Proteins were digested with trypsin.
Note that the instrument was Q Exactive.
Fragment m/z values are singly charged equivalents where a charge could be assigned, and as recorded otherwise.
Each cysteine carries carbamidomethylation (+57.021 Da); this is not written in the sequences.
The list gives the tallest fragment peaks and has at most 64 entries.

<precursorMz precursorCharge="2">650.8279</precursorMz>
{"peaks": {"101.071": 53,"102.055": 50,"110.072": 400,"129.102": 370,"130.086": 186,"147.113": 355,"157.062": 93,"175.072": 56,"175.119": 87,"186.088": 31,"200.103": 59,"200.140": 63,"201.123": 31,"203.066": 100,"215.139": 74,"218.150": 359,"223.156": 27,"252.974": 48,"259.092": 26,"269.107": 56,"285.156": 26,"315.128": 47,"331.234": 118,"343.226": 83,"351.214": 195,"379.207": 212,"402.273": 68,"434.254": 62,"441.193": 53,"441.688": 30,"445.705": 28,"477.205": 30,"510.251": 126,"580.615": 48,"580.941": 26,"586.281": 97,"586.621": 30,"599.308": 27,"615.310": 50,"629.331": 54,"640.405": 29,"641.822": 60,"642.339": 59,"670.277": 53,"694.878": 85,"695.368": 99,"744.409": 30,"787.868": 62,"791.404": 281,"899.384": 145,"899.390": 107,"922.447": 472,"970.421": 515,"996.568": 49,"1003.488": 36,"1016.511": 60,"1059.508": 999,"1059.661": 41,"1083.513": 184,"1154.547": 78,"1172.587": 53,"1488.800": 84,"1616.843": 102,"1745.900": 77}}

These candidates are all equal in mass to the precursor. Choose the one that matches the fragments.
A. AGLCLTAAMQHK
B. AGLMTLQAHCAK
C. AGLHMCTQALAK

C
Compare the matched b and y ions: 5 for A, 8 for B and 16 for C.

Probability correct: 99%
Peaks accounted for:
101.071,a2
110.072,Imm-H
129.102,y1-H2O
130.086,y1-NH3
147.113,y1
200.103,internal QA
200.140,y2-H2O
201.123,y2-NH3
218.150,y2
269.107,internal HM
331.234,y3
351.214,a4
379.207,b4
402.273,y4
441.193,b8-H2O++
441.688,b8-NH3++
477.205,b9-NH3++
510.251,b5
615.310,y11++
641.822,precursor-H2O++
670.277,b6
791.404,y7
899.384,b8
922.447,y8
970.421,b9
1059.508,y9
1083.513,b10
1154.547,b11
1172.587,y10